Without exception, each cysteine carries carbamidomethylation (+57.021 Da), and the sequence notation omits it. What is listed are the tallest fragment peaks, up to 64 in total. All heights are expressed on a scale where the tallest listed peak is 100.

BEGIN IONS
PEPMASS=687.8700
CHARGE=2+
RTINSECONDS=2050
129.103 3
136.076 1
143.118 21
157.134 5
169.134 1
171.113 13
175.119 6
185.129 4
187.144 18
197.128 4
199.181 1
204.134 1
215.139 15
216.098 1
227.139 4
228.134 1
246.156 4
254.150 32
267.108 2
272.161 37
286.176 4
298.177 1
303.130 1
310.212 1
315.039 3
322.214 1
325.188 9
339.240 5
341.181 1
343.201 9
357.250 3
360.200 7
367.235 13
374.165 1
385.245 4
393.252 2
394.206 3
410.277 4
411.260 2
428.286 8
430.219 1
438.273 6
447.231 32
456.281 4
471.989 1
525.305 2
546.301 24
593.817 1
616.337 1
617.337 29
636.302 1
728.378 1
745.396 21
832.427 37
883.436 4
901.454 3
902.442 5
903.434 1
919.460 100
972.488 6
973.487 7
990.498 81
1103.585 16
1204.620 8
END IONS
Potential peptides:
- GITLASSQAVSNAR - secure, 99%
Modifications: none
Molecular formula: C56H99N19O21
Calculated mass: 1373.7263 Da
Precursor mass error: -0.6 ppm
Intensity explained: 89%
From protein: Glyoxalase domain-containing protein 4 (GLOD4, Q9HC38)
Position in protein: 103-116
Taxon: Homo sapiens
Measured neutral mass: 1373.725 Da
Order not fixed by the main ion series: G1-I2
Fragment annotation: 175.119 -> y1; 246.156 -> y2; 360.200 -> y3; 447.231 -> y4; 546.301 -> y5; 617.337 -> y6; 745.396 -> y7; 832.427 -> y8; 919.460 -> y9; 990.498 -> y10; 1103.585 -> y11; 1204.620 -> y12; 171.113 -> b2; 272.161 -> b3; 385.245 -> b4; 456.281 -> b5; 901.454 -> y9-H2O; 902.442 -> y9-NH3; 972.488 -> y10-H2O; 593.817 -> y12-H2O 2+; 254.150 -> b3-H2O; 367.235 -> b4-H2O; 438.273 -> b5-H2O; 525.305 -> b6-H2O; 143.118 -> a2; 357.250 -> a4; 428.286 -> a5; 157.134 -> internal LA-CO; 185.129 -> internal LA; 187.144 -> internal IT-CO; 197.128 -> internal IT-H2O; 215.139 -> internal IT; 216.098 -> internal SQ; 286.176 -> internal TLA; 303.130 -> internal SSQ; 374.165 -> internal ASSQ; 973.487 -> y10-H2O isotope

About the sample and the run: Taxon: Homo sapiens. These are HCD spectra.